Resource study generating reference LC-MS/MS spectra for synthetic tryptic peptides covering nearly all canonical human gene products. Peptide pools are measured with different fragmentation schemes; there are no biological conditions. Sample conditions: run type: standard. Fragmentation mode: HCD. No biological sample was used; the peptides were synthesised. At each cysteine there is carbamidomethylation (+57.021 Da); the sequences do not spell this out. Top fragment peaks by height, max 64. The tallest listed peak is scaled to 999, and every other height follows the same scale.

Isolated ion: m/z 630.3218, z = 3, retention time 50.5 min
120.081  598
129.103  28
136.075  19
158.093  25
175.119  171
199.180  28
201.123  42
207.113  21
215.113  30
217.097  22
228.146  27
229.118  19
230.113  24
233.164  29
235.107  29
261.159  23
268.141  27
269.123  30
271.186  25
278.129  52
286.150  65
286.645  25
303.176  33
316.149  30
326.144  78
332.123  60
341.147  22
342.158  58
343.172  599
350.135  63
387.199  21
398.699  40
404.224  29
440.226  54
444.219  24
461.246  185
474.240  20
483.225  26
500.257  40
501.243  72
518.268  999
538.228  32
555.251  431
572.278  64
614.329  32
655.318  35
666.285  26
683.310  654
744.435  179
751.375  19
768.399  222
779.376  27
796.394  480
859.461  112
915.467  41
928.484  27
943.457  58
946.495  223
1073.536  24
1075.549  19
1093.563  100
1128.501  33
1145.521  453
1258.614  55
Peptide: RADPDQLFSDLLGGTQR
Estimated probability: 0.99
Mods: none
Monoisotopic mass: 1887.9439 Da
Matched intensity: 95%
Observed mass: 1887.944 Da
Residues whose order the peaks leave open: R1-A2
Marked peaks:
m/z 120.081: imm F
m/z 158.093: y1-NH3
m/z 175.119: y1
m/z 201.123: internal DL-CO
m/z 207.113: internal FS-CO
m/z 217.097: internal FS-H2O
m/z 228.146: b2
m/z 229.118: internal DL
m/z 230.113: internal TQ
m/z 233.164: internal LF-CO
m/z 235.107: internal FS
m/z 261.159: internal LF
m/z 269.123: b5-H2O++
m/z 278.129: b5++
m/z 286.150: y2-NH3
m/z 303.176: y2
m/z 316.149: internal SDL
m/z 326.144: b3-NH3
m/z 332.123: internal FSD-H2O
m/z 341.147: internal PDQ
m/z 342.158: b6++
m/z 343.172: b3
m/z 350.135: internal FSD
m/z 387.199: y3-NH3
m/z 398.699: b7++
m/z 404.224: y3
m/z 440.226: b4
m/z 444.219: y4-NH3
m/z 461.246: y4
m/z 500.257: y5-H2O
m/z 501.243: y5-NH3
m/z 518.268: y5
m/z 538.228: b5-NH3
m/z 555.251: b5
m/z 614.329: y6-NH3
m/z 655.318: a6
m/z 666.285: b6-NH3
m/z 683.310: b6
m/z 744.435: y7
m/z 768.399: a7
m/z 796.394: b7
m/z 859.461: y8
m/z 915.467: a8
m/z 928.484: y9-H2O
m/z 943.457: b8
m/z 946.495: y9
m/z 1075.549: y10-H2O
m/z 1093.563: y10
m/z 1128.501: b10-NH3
m/z 1145.521: b10
m/z 1258.614: b11